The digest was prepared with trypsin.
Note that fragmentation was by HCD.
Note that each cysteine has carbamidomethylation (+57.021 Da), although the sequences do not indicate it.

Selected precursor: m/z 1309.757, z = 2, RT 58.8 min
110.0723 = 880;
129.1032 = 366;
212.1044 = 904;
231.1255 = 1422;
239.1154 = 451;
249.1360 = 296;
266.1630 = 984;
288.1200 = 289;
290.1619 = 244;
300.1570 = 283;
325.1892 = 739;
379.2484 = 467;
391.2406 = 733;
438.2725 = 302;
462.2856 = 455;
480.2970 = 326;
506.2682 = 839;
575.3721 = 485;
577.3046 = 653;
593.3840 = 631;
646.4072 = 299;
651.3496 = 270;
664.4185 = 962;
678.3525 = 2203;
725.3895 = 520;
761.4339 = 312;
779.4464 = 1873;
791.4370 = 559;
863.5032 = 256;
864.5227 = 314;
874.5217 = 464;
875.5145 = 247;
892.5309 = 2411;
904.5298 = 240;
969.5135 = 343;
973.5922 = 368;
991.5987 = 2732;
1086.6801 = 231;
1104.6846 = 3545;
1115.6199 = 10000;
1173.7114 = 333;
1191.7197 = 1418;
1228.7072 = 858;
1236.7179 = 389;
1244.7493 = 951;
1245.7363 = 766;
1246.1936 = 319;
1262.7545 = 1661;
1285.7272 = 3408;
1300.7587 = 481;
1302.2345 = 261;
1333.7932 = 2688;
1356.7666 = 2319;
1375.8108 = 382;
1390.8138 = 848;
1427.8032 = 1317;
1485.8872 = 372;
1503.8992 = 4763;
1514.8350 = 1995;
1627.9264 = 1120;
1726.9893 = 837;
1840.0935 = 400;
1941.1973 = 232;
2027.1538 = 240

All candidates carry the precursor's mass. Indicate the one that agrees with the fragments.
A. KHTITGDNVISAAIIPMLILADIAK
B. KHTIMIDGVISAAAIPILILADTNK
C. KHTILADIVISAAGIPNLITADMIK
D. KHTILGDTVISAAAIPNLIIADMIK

The answer is KHTILADIVISAAGIPNLITADMIK, option C. For the b and y ions, the match counts are 3 for A, 4 for B, 28 for C and 7 for D.

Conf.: secure, 98%
Fragment matches: 110.0723 H immonium, 129.1032 y1-H2O, 212.1044 int PN, 239.1154 int HT, 249.1360 b2-NH3, 266.1630 b2, 288.1200 int TAD, 300.1570 int LAD, 325.1892 int IPN, 391.2406 y3, 438.2725 int IPNL, 462.2856 b4-H2O, 480.2970 b4, 506.2682 y4, 575.3721 b5-H2O, 577.3046 y5, 593.3840 b5, 646.4072 b6-H2O, 664.4185 b6, 678.3525 y6, 761.4339 b7-H2O, 779.4464 b7, 791.4370 y7, 874.5217 b8-H2O, 892.5309 b8, 904.5298 y8, 973.5922 b9-H2O, 991.5987 b9, 1086.6801 b10-H2O, 1104.6846 b10, 1115.6199 y10, 1173.7114 b11-H2O, 1191.7197 b11, 1228.7072 y11, 1236.7179 b24²⁺, 1244.7493 b12-H2O, 1245.7363 b12-NH3, 1262.7545 b12, 1285.7272 y12, 1300.7587 precursor-H2O²⁺, 1333.7932 b13, 1356.7666 y13, 1390.8138 b14, 1427.8032 y14, 1485.8872 b15-H2O, 1503.8992 b15, 1514.8350 y15, 1627.9264 y16, 1726.9893 y17